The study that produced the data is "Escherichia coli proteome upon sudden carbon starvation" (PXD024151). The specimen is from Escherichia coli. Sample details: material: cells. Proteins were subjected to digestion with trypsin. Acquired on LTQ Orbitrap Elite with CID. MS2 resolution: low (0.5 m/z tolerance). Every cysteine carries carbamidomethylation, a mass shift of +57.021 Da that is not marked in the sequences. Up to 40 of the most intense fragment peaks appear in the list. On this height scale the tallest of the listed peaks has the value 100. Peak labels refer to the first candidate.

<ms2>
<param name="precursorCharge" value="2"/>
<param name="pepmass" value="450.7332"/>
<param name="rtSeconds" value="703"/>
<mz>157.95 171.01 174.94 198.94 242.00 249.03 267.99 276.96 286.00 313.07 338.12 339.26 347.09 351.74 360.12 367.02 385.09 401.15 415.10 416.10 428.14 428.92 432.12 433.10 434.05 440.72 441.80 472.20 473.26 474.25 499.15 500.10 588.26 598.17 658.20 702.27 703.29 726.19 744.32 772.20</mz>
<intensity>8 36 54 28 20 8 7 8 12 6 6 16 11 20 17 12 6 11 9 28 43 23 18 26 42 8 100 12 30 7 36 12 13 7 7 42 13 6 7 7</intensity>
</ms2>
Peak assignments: {"174.94": "y1", "347.09": "y3", "434.05": "y4", "338.12": "y6 2+", "772.20": "y7", "339.26": "b3", "726.19": "b7", "157.95": "y1-NH3", "416.10": "y4-H2O", "658.20": "y6-NH3", "441.80": "parent-H2O 2+"}
Match: QPLQSGDR [high, 99%]
Elemental formula: C36H61N13O14; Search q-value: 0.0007; Source protein: PEP-dependent dihydroxyacetone kinase, dihydroxyacetone-binding subunit DhaK (dhaK, P76015); Order not fixed by the main ion series: G6-D7